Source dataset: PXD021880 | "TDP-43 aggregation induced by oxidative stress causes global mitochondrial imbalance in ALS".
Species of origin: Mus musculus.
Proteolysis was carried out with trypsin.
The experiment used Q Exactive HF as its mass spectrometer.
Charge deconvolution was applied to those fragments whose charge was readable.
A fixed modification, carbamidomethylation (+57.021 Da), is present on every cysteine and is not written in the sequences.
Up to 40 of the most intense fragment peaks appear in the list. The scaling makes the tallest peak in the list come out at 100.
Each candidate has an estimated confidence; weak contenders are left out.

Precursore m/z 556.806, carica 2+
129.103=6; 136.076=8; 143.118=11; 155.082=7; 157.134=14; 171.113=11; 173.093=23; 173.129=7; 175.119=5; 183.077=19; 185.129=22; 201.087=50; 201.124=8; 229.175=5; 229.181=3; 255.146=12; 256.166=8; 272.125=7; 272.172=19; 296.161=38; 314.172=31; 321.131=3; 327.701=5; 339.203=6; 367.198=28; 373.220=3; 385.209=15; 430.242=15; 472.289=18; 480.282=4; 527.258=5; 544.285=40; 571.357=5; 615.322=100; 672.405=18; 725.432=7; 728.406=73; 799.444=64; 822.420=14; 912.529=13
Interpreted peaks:
y(1) +R: 175.119
y(2) +P: 272.172
y(3) +T: 373.220
y(4) +G: 430.242
y(5) +N: 544.285
y(6) +A: 615.322
y(7) +L: 728.406
y(8) +A: 799.444
y(9) +L: 912.529
b(2) +EA: 201.087
b(3) +L: 314.172
b(4) +A: 385.209
y(2)-NH3: 255.146
y(5)-NH3: 527.258
b(2)-H2O: 183.077
b(3)-H2O: 296.161
b(4)-H2O: 367.198
b(5)-H2O: 480.282
a(2): 173.093
int(AL-CO): 157.134
int(AL): 185.129
int(ALA): 256.166
Rank 1: EALALANGTPR
Certainty: 99%
Formula: C47H81N15O16
Calculated monoisotopic mass: 1111.5986 Da
Explained intensity: 80%
Bond coverage: 9 of 10
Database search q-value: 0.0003
Neutral mass: 1111.597 Da